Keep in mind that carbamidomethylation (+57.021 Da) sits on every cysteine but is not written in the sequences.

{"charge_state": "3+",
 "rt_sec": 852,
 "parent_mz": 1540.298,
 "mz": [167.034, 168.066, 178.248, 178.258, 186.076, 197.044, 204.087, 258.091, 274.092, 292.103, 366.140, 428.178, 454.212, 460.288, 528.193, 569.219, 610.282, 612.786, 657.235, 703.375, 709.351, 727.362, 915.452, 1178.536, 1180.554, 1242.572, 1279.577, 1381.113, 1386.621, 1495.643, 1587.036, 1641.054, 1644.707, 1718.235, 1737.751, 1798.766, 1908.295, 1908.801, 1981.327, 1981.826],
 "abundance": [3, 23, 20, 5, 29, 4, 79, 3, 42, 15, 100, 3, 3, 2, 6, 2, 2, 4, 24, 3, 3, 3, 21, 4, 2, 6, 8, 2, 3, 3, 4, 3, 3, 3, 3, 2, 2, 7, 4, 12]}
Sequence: GLTFQQN[+2262.8143]ASSM[+15.9949]CVPDQDTAIR selected as M+1
Certainty: 0.90
Intensity explained: 76%
Neutral mass: 4617.872 Da (M+1 peak)
Residues whose order the peaks leave open: G1-A8, S9-V13, P14-D15, Q16-D17, T18-R21
Interpreted peaks: 460.288 -> y4 | 703.375 -> y6 | 915.452 -> y8 | 1495.643 -> y13 | 168.066 -> HexNAc-2H2O | 186.076 -> HexNAc-H2O | 204.087 -> HexNAc | 274.092 -> NeuAc-H2O | 292.103 -> NeuAc | 366.140 -> HexHexNAc | 528.193 -> Hex2HexNAc | 657.235 -> HexHexNAcNeuAc | 1279.577 -> Y1 2+ | 1381.113 -> Y2 2+

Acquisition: The sample was sourced from Homo sapiens. Digestion of the proteins employed trypsin. Instrument: Orbitrap Fusion Lumos (fragmentation by HCD).